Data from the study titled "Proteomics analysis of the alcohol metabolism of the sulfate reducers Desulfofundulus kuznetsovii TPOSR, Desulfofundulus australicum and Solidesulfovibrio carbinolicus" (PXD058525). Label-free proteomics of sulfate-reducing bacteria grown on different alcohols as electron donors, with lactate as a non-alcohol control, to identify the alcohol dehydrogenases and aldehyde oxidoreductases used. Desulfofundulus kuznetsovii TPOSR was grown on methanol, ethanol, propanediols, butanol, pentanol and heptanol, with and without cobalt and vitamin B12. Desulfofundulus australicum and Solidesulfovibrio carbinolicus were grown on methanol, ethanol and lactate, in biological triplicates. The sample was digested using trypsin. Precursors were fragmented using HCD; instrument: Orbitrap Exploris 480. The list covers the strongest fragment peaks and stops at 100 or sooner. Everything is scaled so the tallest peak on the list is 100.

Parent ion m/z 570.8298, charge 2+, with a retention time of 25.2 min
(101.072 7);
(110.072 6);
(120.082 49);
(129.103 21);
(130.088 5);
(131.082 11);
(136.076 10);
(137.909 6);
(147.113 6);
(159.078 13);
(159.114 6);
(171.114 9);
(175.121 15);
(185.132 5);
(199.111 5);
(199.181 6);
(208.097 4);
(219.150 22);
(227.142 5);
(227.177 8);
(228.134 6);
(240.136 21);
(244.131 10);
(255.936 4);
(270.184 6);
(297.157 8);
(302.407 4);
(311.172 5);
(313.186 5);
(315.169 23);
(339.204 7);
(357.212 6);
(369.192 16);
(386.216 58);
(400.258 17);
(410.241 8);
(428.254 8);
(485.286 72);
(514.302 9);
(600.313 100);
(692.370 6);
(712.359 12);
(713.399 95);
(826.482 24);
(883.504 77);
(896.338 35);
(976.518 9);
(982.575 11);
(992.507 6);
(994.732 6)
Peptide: ASVGLIDVPGGR - 0.90
Modifications: none | Molecular formula: C49H85N15O16 | Mass error: +13.3 ppm | Bond coverage: 8 of 11 | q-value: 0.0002 | Protein: Proline iminopeptidase (C3Y92_01555, A0A4P6HHN3) | Neutral mass: 1139.645 Da
Peak assignments: y6 at 600.313; y7 at 713.399; y9 at 883.504; y5 at 485.286; y4 at 386.216; y8 at 826.482; b4 at 315.169; b3-H2O at 240.136; a5 at 400.258; y4-NH3 at 369.192; y1 at 175.121; b2 at 159.078; a2 at 131.082; y10 at 982.575; int(SVG) at 244.131; int(GL) at 171.114; b4-H2O at 297.157; b5-H2O at 410.241; int(LI) at 227.177; b5 at 428.254; int(VGL) at 270.184; int(LI-CO) at 199.181; int(VPGG) at 311.172